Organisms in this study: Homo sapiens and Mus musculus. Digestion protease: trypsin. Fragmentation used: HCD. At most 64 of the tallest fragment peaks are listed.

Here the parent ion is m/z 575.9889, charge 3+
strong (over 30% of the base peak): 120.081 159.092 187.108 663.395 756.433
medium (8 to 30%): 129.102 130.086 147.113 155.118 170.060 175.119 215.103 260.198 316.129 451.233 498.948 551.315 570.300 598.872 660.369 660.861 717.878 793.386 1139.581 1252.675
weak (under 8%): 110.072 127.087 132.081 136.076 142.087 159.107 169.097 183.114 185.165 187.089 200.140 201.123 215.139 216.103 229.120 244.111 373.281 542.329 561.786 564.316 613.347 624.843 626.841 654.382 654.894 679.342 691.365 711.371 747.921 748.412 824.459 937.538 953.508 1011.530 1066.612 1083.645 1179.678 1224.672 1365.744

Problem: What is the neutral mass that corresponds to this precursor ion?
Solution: It is 1724.945 Da, since (m/z − 1.00728) × 3 gives that value.

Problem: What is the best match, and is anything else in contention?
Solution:
* DVWEIPRESLQLIK (confidence 0.99)

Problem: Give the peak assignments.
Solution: y1-H2O (129.102), y1-NH3 (130.086), y1 (147.113), imm(W) (159.092), int(SL-H2O) (183.114), a2 (187.108), int(SL) (201.123), b2 (215.103), y2 (260.198), int(WE) (316.129), y3 (373.281), y9^2+ (542.329), y10^2+ (598.872), y11-H2O^2+ (654.382), y11^2+ (663.395), y12-NH3^2+ (747.921), y12^2+ (756.433), y9 (1083.645)

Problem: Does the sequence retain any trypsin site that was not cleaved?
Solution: The chain stayed uncut after R7, which makes 1.

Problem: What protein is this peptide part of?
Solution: Tyrosine-protein kinase Fyn (FYN, P06241, Homo sapiens), residues 262 to 275 (shared; other genes: 1).

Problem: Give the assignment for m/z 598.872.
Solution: mz=598.872; ion=y10^2+; description=the last 10 residues (IPRESLQLIK), charge 2+

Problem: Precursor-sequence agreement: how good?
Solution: The mass error is -0.7 ppm, as the calculated m/z is 575.9893.